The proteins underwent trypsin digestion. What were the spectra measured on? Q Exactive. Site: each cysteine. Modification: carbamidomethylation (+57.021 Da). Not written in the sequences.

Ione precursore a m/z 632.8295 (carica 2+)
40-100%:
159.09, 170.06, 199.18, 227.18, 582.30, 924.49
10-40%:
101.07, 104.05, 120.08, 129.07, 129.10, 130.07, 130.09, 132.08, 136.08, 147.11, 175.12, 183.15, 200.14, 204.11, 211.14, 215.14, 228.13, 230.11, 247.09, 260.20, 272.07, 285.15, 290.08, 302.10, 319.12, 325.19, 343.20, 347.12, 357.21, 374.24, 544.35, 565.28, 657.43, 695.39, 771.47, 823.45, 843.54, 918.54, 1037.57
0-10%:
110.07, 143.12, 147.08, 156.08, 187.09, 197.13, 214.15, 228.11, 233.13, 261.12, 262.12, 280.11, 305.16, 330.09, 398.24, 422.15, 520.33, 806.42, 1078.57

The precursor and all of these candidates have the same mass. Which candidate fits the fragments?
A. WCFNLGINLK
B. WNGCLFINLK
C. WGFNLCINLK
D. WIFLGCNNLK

Option: A; peptide: WCFNLGINLK. Number of matched b and y ions: 9 for A, 4 for B, 4 for C and 4 for D.

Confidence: very strong
Explained peaks: {"120.08": "immonium F", "129.10": "y1-H2O", "130.09": "y1-NH3", "147.11": "y1", "159.09": "immonium W", "260.20": "y2", "285.15": "internal NLG", "319.12": "a2", "347.12": "b2", "357.21": "y3-NH3", "374.24": "y3", "398.24": "internal NLGI", "422.15": "internal CFN", "544.35": "y5", "657.43": "y6", "771.47": "y7", "918.54": "y8", "1078.57": "y9"}